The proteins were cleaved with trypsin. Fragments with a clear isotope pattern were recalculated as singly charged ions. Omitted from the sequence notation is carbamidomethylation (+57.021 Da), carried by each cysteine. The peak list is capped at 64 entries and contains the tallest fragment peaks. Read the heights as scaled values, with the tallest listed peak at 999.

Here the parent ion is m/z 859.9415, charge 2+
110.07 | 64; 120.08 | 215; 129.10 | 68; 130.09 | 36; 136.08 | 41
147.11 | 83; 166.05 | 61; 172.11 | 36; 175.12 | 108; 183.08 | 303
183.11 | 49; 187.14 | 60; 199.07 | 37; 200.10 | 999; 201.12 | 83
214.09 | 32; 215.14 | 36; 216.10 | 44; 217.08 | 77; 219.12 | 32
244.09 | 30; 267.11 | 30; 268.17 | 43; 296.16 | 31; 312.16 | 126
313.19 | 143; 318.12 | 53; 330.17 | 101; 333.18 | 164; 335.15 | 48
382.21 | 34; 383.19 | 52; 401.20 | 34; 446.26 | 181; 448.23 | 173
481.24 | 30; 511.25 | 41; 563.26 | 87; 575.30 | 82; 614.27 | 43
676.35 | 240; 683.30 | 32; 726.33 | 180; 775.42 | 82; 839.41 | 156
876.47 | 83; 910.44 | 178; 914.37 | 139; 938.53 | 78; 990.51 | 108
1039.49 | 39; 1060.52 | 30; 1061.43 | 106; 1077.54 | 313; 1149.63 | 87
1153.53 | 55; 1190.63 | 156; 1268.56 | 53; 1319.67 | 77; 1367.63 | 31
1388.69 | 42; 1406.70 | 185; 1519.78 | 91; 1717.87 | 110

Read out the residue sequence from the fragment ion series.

Taking the precursor at m/z 859.9415 with its charge of 2+, we get a neutral mass of 1717.868 Da.

y-ion ladder, read starting at the C-terminus, from H2O plus a proton (19.018):
y1 147.11: +128.09 = K
y ion 333.18: +186.07 = possibly W, or A + D, or E + G
y ion 446.26: +113.08 = L/I
y ion 575.30: +129.04 = E
y ion 676.35: +101.05 = T
y ion 775.42: +99.07 = V
y ion 876.47: +101.05 = T
y ion 990.51: +114.04 = N
y ion 1077.54: +87.03 = S
y ion 1190.63: +113.09 = L/I
y ion 1319.67: +129.04 = E
y ion 1406.70: +87.03 = S
y ion 1519.78: +113.08 = L/I
Last y ion to MH+: 199.10 = possibly A + Q

b series, reading in from the N-terminus, initial value a proton (1.007):
b2 200.10: +199.09 = possibly A + Q
b3 313.19: +113.09 = L/I

Partial sequence: [199.09 Da]LSELSNTVTEL[186.07 Da]K. L is written for L/I.

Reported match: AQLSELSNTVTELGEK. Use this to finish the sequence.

AQ weighs 199.096, for the gap of 199.09.
GE weighs 186.064, for the gap of 186.07.
Peptide mass: 1717.873 Da (calculated).

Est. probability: 0.99
Assigned peaks:
- y1, 147.11
- y3, 333.18
- y4, 446.26
- y5, 575.30
- y6, 676.35
- y7, 775.42
- y8, 876.47
- y9, 990.51
- y10, 1077.54
- y11, 1190.63
- y12, 1319.67
- y13, 1406.70
- y14, 1519.78
- b2, 200.10
- b3, 313.19
- y1-H2O, 129.10
- y1-NH3, 130.09
- y10-NH3, 1060.52
- y13-H2O, 1388.69
- b2-NH3, 183.08
- b3-NH3, 296.16
- b4-H2O, 382.21
- b4-NH3, 383.19
- b5-H2O, 511.25
- a2, 172.11
- internal LS-H2O, 183.11
- internal SE-H2O, 199.07
- internal LS, 201.12
- internal NT, 216.10
- internal SE, 217.08
- internal LSE-H2O, 312.16
- internal LSE, 330.17
- internal TELG, 401.20